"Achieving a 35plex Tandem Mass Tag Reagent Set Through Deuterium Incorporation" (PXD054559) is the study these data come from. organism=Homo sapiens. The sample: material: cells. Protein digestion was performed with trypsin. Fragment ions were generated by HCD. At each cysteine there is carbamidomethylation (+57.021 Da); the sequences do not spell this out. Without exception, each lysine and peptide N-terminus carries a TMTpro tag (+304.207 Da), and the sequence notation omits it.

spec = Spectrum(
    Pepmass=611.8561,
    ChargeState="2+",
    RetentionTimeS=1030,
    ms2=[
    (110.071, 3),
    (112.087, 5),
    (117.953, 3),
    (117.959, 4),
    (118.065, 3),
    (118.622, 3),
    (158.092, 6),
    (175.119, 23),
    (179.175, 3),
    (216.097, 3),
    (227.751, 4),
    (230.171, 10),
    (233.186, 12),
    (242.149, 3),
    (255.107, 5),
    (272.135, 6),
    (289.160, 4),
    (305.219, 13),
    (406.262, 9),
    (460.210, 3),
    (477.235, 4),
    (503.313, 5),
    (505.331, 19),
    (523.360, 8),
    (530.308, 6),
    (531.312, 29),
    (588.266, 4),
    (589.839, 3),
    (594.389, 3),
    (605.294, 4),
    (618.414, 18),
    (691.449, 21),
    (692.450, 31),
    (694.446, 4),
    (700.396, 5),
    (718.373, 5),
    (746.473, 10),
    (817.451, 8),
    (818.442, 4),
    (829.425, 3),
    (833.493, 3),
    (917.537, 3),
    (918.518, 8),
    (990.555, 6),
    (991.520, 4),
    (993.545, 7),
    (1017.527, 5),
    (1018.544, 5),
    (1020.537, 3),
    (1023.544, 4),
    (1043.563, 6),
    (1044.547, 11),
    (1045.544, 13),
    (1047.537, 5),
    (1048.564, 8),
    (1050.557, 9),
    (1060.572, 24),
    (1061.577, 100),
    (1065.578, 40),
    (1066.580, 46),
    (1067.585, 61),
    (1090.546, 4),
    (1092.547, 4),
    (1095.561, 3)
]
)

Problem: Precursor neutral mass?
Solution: Applying (m/z − 1.00728) × 2 yields 1221.698 Da.

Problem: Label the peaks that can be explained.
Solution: 175.119 is y1+, 505.331 is b2+, 618.414 is b3+, 746.473 is b4+, 406.262 is b1+, 817.451 is y7+, 272.135 is y2-NH3+, 158.092 is y1-NH3+, 112.087 is Imm-R-NH3, 718.373 is y6+, 477.235 is y4+, 588.266 is y5-NH3+, 605.294 is y5+, 289.160 is y2+, 833.493 is b5+, 917.537 is b6-NH3+, 460.210 is y4-NH3+

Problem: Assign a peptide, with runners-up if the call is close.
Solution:
  TVLQSTNR | 0.99

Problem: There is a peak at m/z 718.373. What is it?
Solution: The peak at m/z 718.373 is the ion y6+, which here means the last 6 residues (LQSTNR), charge 1+.